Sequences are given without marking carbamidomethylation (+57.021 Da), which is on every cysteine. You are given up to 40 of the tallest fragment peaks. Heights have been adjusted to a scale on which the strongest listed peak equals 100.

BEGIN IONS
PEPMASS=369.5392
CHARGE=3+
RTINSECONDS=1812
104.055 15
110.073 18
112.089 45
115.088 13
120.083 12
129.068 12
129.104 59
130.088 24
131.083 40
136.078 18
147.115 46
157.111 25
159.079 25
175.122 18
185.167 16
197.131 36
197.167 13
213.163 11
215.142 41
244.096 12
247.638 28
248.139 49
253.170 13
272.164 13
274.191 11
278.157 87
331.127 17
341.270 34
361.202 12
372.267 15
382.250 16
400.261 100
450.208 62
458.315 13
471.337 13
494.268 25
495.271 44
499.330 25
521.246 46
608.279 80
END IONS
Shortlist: {"KSALVSAGDMK": "99%"}
Mass error: +14.1 ppm
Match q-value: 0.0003
Protein's organism: Brochothrix thermosphacta
Order not fixed by the main ion series: K1-L4, G8-D9
Annotated peaks: 400.261 -> b4, 278.157 -> y2, 608.279 -> y6, 450.208 -> y4, 129.104 -> y1-H2O, 147.115 -> y1, 521.246 -> y5, 131.083 -> SA-CO internal, 159.079 -> SA internal, 499.330 -> b5, 130.088 -> y1-NH3, 331.127 -> SAGD internal, 185.167 -> LV-CO internal, 382.250 -> b4-H2O, 372.267 -> a4, 104.055 -> Imm-M, 272.164 -> SAL internal, 471.337 -> a5, 244.096 -> AGD internal, 129.068 -> AG internal, 213.163 -> LV internal

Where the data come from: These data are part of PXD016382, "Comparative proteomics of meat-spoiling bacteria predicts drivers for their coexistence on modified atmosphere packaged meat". Experimental condition: material: bacterial cells; medium: meat simulation medium; time: exponential growth phase. Protease for the digest: trypsin. Spectra were acquired by HCD fragmentation; the instrument was Q Exactive HF-X.